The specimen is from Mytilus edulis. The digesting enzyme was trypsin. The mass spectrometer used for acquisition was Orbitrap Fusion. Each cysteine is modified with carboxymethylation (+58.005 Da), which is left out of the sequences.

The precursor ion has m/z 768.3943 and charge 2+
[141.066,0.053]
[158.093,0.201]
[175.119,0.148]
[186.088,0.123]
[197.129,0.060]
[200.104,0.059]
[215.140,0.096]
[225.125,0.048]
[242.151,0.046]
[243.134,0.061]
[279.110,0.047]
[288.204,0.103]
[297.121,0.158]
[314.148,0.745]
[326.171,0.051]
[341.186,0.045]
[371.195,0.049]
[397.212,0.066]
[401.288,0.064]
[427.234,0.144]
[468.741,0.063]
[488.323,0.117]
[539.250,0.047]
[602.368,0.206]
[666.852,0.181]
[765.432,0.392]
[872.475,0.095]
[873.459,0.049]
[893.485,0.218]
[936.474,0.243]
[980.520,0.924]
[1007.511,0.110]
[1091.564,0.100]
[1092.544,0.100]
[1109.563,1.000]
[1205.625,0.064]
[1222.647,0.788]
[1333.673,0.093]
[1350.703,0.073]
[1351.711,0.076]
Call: NAQLESQYNSLLR (0.99)
Calculated monoisotopic mass: 1534.7740 Da
Mass error: +0.1 ppm
Explained intensity: 88%
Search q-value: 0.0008
Protein match: Uncharacterized protein (MEDL_48358, A0A8S3TQ41)
Taxon: Mytilus edulis
Peak labels: a2 158.093; y1 175.119; b2 186.088; internal AQ 200.104; internal LE-CO 215.140; internal LE-H2O 225.125; internal QL 242.151; internal LE 243.134; y2 288.204; b3-NH3 297.121; b3 314.148; internal QLE 371.195; y3 401.288; b4 427.234; y4 488.323; b5-NH3 539.250; y5 602.368; y11-H2O^2 666.852; y6 765.432; y7 893.485; y8 980.520; y9-H2O 1091.564; y9-NH3 1092.544; y9 1109.563; y10-NH3 1205.625; y10 1222.647; y11-NH3 1333.673; y11 1350.703; y11 M+1 1351.711